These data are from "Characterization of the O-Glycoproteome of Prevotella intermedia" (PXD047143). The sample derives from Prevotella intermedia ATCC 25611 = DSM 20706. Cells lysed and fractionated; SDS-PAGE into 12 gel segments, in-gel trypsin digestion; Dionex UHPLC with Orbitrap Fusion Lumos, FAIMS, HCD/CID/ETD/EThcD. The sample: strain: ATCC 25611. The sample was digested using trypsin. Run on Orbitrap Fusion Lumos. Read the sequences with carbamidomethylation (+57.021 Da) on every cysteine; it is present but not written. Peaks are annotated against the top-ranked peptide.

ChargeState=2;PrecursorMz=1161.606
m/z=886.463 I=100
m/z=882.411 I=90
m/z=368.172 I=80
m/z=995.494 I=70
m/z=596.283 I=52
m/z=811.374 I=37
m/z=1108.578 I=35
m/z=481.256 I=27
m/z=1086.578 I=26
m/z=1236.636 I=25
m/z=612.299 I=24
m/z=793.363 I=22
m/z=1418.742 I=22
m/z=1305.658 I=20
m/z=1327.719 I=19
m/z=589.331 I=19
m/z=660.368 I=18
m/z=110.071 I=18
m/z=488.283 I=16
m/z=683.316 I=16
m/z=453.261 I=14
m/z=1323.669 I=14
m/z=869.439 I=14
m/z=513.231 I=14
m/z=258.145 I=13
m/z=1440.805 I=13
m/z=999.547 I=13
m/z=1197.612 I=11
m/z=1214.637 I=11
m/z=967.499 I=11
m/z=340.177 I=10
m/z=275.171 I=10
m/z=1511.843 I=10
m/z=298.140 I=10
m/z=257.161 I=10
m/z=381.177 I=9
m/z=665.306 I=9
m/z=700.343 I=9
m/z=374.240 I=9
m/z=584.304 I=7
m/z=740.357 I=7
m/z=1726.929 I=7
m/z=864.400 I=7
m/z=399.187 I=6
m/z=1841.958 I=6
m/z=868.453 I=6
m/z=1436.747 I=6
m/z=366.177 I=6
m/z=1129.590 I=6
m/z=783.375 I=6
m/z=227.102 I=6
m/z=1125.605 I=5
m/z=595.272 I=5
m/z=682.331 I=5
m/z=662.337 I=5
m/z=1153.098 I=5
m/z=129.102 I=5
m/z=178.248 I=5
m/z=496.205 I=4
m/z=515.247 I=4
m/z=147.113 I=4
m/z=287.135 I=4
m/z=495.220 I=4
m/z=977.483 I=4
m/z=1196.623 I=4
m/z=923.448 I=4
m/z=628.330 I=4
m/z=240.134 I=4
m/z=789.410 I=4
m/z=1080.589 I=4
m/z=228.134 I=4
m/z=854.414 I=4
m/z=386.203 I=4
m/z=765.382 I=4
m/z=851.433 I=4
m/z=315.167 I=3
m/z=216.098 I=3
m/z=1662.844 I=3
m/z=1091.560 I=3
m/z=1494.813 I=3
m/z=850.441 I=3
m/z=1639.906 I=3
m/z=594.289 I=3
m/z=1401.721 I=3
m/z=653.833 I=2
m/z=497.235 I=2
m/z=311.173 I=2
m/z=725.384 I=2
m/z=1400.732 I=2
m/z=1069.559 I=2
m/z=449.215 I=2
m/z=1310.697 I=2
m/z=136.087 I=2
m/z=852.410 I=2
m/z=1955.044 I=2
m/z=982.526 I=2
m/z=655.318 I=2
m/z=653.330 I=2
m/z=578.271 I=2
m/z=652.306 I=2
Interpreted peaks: 147.11 [y1], 275.17 [y2], 374.24 [y3], 488.28 [y4], 589.33 [y5], 660.37 [y6], 789.41 [y7], 886.46 [y8], 999.55 [y9], 1086.58 [y10], 1214.64 [y11], 1327.72 [y12], 1440.81 [y13], 1511.84 [y14], 1639.91 [y15], 1726.93 [y16], 1841.96 [y17], 1955.04 [y18], 368.17 [b3], 481.26 [b4], 596.28 [b5], 683.32 [b6], 811.37 [b7], 882.41 [b8], 995.49 [b9], 1108.58 [b10], 1236.64 [b11], 1323.67 [b12], 662.34 [b12 2+], 1436.75 [b13], 1662.84 [b15], 129.10 [y1-H2O], 257.16 [y2-H2O], 258.15 [y2-NH3], 868.45 [y8-H2O], 869.44 [y8-NH3], 982.53 [y9-NH3], 1069.56 [y10-NH3], 1196.62 [y11-H2O], 1197.61 [y11-NH3], 1310.70 [y12-NH3], 1494.81 [y14-NH3], 578.27 [b5-H2O], 665.31 [b6-H2O], 793.36 [b7-H2O], 864.40 [b8-H2O], 977.48 [b9-H2O], 1091.56 [b10-NH3], 1305.66 [b12-H2O], 653.33 [b12-H2O 2+], 1418.74 [b13-H2O], 340.18 [a3], 453.26 [a4], 655.32 [a6], 783.38 [a7], 854.41 [a8], 967.50 [a9], 1080.59 [a10], 1153.10 [precursor-NH3 2+], 216.10 [int SQ], 227.10 [int PE], 228.13 [int VQ], 287.14 [int SQA], 298.14 [int PEA], 315.17 [int TNV], 366.18 [int HLD], 386.20 [int ATNV], 399.19 [int PEAT], 513.23 [int PEATN], 612.30 [int PEATNV], 110.07 [H immonium], 653.83 [b12-H2O 2+ isotope]
Interpretation: [+26.0157]-FGHLDSQALLQSLPEATNVQK
Match confidence: 0.90
Not ruled out: none
Calculated mass: 2321.2016 Da
Share of listed intensity explained: 90%
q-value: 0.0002
Order taken from the database: F1-H3